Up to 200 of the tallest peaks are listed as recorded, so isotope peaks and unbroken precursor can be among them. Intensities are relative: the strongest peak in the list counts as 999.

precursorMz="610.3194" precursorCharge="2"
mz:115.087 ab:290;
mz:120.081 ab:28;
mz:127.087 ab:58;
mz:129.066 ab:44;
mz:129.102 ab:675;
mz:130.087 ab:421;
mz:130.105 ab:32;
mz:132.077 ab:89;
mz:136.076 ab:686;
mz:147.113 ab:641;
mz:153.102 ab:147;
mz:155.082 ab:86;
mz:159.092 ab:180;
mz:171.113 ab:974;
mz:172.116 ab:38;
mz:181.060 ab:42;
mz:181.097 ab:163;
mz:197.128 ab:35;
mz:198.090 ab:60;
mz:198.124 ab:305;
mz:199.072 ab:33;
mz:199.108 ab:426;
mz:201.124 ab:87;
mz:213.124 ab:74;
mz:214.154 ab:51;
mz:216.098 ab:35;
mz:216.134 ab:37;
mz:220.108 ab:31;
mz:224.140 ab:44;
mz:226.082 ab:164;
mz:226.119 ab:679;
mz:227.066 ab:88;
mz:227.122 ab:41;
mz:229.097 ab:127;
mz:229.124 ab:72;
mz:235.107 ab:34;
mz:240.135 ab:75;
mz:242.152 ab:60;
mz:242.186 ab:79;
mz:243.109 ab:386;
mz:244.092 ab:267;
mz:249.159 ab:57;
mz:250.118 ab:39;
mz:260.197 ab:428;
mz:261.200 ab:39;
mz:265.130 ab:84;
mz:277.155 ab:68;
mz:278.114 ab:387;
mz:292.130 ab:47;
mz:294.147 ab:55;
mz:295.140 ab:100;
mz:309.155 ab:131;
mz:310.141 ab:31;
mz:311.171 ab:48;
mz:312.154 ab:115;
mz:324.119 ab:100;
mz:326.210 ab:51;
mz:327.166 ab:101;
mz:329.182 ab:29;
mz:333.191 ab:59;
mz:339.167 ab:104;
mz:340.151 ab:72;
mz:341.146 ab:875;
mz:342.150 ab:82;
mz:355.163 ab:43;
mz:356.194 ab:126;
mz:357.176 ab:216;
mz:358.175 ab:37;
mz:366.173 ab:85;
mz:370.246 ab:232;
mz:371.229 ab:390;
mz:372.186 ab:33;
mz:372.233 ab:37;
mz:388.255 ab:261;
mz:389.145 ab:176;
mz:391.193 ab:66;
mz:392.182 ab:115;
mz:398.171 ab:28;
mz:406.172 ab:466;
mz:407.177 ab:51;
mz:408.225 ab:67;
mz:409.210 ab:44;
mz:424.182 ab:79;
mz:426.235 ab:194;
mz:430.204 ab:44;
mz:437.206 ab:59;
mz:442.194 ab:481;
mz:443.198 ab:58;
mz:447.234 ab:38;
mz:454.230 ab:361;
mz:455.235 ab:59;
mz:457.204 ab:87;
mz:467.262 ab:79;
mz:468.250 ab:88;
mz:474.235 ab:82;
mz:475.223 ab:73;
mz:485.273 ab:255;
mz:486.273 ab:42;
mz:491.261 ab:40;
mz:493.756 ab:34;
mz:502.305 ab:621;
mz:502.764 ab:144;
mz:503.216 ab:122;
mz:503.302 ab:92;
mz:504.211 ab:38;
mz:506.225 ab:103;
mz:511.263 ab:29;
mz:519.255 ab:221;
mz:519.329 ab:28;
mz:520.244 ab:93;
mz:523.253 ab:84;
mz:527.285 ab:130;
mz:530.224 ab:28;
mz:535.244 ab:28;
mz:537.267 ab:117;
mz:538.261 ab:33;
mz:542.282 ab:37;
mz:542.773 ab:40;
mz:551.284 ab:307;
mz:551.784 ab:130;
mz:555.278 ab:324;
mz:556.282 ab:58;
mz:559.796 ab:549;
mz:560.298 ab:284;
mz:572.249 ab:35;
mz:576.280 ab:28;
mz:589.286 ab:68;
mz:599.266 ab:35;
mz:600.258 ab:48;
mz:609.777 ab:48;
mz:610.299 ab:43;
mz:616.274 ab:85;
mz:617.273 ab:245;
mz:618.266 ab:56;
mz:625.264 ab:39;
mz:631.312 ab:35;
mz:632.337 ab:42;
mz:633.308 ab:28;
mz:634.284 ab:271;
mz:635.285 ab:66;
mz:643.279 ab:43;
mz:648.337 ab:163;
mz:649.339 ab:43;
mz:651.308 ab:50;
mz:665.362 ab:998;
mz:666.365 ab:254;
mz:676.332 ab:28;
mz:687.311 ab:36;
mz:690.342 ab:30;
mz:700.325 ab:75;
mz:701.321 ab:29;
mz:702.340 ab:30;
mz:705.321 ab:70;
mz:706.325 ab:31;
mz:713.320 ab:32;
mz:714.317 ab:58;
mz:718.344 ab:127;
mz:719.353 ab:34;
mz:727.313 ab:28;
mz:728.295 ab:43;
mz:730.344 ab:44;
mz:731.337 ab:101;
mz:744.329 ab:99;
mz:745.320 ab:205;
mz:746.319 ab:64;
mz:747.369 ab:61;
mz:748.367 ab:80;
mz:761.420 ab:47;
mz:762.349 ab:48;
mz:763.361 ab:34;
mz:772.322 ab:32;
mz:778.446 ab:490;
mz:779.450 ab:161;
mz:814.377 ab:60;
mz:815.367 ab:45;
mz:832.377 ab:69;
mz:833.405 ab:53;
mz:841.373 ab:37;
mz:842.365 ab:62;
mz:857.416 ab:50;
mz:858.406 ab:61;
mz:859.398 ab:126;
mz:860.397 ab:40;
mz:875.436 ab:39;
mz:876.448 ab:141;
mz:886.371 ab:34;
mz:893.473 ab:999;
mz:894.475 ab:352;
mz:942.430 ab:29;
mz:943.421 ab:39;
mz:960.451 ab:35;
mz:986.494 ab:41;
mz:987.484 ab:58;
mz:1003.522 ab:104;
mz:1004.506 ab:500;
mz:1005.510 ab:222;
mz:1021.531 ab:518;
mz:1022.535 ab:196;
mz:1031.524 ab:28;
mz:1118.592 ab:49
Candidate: TPQDIYNQLK, probability 0.99
Calculated monoisotopic mass: 1218.6245 Da | Share of listed intensity explained: 70% | Bond coverage: 9 of 9 | Observed mass: 1218.624 Da | Order not shown by the fragments: none
Fragment annotation: y(7) at 893.473 | y(5) at 665.362 | a(2) at 171.113 | internal PQD at 341.146 | imm(Y) at 136.076 | internal PQ at 226.119 | y(1)-H2O at 129.102 | y(1) at 147.113 | y(9)(2+) at 559.796 | y(8) at 1021.531 | y(8)-NH3 at 1004.506 | y(6) at 778.446 | b(4) at 442.194 | internal YNQ at 406.172 | y(2) at 260.197 | b(2) at 199.108 | y(1)-NH3 at 130.087 | y(3)-NH3 at 371.229 | internal YN at 278.114 | internal NQ at 243.109 | internal PQDI at 454.230 | y(7) isotope at 894.475 | b(5) at 555.278 | y(9)-NH3(2+) at 551.284 | internal PQ-CO at 198.124 | y(9)(2+) isotope at 560.298 | internal QD at 244.092 | y(3) at 388.255 | y(4)-NH3 at 485.273 | y(5) isotope at 666.365 | y(3)-H2O at 370.246 | y(8)-NH3 isotope at 1005.510 | internal IYNQ at 519.255 | internal QDI at 357.176 | y(8) isotope at 1022.535 | y(5)-NH3 at 648.337 | b(2)-H2O at 181.097 | y(6) isotope at 779.450 | y(7)-NH3 at 876.448 | b(3)-H2O at 309.155 | a(5) at 527.285 | y(9)-NH3(2+) isotope at 551.784 | b(6) at 718.344 | internal NQL at 356.194 | b(5)-H2O at 537.267 | internal DIY at 392.182 | y(8)-H2O at 1003.522 | internal DIYN at 506.225 | internal PQDIYN at 731.337 | b(3) at 327.166 | internal QDIY at 520.244 | internal PQD isotope at 342.150 | y(2)-H2O at 242.186 | b(4)-H2O at 424.182 | b(6)-H2O at 700.325 | b(7) at 832.377 | internal IY at 277.155 | b(7)-H2O at 814.377 | internal QL at 242.152 | internal PQDI isotope at 455.235 | b(4) isotope at 443.198 | b(5) isotope at 556.282 | internal IY-CO at 249.159 | internal QL-CO at 214.154 | internal YNQ isotope at 407.177 | y(9) at 1118.592 | y(6)-NH3 at 761.420 | y(5)-NH3 isotope at 649.339 | y(4)-NH3 isotope at 486.273 | internal PQ isotope at 227.122 | internal YN-CO at 250.118 | y(2) isotope at 261.200 | b(8)-NH3 at 943.421 | a(2) isotope at 172.116 | y(3)-NH3 isotope at 372.233 | internal QD-CO at 216.098 | b(8) at 960.451 | b(6) isotope at 719.353 | y(1)-H2O isotope at 130.105 | b(3)-NH3 at 310.141 | a(6) at 690.342 | b(8)-H2O at 942.430

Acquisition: Conditions of this sample: run type: standard. Method used for fragmentation: HCD. Source: synthetic peptides.